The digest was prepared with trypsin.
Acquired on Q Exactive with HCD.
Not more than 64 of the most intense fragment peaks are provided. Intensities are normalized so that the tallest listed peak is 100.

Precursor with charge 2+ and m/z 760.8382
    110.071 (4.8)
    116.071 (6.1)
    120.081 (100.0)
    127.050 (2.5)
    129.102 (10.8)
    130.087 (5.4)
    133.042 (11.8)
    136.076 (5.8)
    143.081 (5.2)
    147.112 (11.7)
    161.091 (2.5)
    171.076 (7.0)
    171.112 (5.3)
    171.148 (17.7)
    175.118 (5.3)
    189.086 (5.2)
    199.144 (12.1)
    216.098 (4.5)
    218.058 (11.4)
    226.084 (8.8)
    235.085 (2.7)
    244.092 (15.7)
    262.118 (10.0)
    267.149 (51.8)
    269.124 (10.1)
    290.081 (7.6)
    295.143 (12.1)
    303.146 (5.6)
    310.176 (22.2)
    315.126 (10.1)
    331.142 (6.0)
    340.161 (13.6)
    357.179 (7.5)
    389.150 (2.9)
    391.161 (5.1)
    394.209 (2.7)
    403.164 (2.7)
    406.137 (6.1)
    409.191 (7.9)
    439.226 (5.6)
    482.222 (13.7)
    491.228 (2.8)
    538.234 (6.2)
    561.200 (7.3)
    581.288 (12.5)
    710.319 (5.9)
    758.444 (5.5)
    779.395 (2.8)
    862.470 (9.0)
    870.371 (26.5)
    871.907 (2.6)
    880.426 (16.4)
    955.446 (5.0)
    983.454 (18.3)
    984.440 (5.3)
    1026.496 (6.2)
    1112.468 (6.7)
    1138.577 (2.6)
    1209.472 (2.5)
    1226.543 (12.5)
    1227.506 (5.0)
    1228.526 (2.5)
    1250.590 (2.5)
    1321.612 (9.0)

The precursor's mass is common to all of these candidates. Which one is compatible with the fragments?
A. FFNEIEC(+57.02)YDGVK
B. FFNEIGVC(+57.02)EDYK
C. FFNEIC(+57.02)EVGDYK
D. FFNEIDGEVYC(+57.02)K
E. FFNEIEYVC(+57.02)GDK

Best fit: C
Matched b and y ions: 8 for A, 8 for B, 10 for C, 7 for D and 7 for E.

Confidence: 99%
Peak identities:
m/z 147.112: y1
m/z 310.176: y2
m/z 482.222: y4
m/z 581.288: y5
m/z 870.371: y7
m/z 983.454: y8
m/z 1226.543: y10
m/z 295.143: b2
m/z 409.191: b3
m/z 538.234: b4
m/z 129.102: y1-H2O
m/z 130.087: y1-NH3
m/z 267.149: a2
m/z 216.098: int. NE-CO
m/z 226.084: int. NE-H2O
m/z 244.092: int. NE
m/z 262.118: int. FN
m/z 290.081: int. C(+57.02)E
m/z 357.179: int. NEI
m/z 389.150: int. C(+57.02)EV
m/z 391.161: int. FNE
m/z 403.164: int. EIC(+57.02)
m/z 120.081: immonium F
m/z 133.042: immonium C(cam)
m/z 136.076: immonium Y